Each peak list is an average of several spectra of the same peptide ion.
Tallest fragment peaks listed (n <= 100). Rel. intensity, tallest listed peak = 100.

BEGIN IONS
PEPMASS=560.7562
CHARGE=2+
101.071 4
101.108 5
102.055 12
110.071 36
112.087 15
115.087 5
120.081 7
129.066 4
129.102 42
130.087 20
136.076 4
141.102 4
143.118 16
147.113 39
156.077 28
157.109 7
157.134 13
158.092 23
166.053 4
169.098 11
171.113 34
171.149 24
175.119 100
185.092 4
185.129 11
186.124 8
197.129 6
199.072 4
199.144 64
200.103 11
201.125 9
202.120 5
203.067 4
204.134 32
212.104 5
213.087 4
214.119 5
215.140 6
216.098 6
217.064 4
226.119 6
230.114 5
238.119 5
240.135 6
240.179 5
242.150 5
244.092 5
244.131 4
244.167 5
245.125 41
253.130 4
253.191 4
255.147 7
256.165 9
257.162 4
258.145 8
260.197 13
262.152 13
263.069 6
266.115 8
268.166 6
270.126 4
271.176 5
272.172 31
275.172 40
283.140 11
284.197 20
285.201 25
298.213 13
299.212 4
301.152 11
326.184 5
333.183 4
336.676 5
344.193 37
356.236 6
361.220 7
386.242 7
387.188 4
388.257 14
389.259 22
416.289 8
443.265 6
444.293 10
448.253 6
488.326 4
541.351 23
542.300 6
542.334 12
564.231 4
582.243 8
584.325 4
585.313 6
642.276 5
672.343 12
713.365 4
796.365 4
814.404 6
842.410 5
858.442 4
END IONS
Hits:
1) M[Oxidation]DSVSHSVSR [secure]
Explained intensity: 26%
Annotation: 110.071 (imm H) | 112.087 (imm R-NH3) | 157.109 (y1-H2O) | 158.092 (y1-NH3) | 175.119 (y1) | 199.072 (b2-CH4SO) | 245.125 (y2-NH3) | 262.152 (y2) | 263.069 (b2) | 336.676 (y6 2+) | 344.193 (y3-NH3) | 361.220 (y3) | 448.253 (y4) | 585.313 (y5) | 672.343 (y6) | 858.442 (y8)

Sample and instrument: Source organism: Escherichia coli. How were the ions fragmented? By HCD.